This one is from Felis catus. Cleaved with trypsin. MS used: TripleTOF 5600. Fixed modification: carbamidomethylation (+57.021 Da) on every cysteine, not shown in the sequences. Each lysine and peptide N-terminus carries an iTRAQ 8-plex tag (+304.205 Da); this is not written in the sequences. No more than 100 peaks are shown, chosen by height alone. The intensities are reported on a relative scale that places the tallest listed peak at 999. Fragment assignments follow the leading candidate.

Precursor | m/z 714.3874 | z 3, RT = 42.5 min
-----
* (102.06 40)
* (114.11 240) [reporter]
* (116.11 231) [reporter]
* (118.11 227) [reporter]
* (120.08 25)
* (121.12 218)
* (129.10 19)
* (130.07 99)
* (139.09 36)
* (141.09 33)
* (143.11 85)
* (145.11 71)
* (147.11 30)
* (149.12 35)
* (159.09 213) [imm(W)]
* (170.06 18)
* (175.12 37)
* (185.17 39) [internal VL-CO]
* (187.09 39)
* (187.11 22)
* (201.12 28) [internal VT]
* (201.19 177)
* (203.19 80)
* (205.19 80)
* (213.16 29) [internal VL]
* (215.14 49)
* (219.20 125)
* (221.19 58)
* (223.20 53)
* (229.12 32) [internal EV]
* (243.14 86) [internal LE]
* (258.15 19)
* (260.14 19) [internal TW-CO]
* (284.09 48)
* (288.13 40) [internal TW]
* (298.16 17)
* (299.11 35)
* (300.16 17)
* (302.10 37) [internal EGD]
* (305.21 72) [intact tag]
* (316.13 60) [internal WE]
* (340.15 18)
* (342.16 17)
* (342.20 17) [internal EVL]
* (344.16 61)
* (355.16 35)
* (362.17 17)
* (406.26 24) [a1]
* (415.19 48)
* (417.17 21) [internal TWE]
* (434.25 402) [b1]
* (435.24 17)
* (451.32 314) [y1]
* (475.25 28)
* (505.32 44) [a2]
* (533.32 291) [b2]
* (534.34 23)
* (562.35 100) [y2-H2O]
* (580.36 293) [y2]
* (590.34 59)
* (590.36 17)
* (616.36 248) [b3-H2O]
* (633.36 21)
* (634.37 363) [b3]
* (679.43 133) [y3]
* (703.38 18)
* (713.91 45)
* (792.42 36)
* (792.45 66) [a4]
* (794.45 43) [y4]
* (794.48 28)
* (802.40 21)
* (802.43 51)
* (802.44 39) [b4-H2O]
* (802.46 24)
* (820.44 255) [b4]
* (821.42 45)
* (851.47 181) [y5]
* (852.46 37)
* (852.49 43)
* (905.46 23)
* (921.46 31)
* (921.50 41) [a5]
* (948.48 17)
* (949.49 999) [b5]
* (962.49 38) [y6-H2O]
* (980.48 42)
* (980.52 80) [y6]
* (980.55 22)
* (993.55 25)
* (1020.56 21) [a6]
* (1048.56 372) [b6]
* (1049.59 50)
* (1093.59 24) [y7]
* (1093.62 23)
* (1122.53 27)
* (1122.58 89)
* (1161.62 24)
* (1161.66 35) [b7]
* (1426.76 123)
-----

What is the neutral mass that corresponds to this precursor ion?
From (m/z − 1.00728) × 3 we get 2140.140 Da.

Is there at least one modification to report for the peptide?
Modifications to report: none.

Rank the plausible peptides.
EVTWEVLEGDVEK - 99%

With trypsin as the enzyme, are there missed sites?
None present.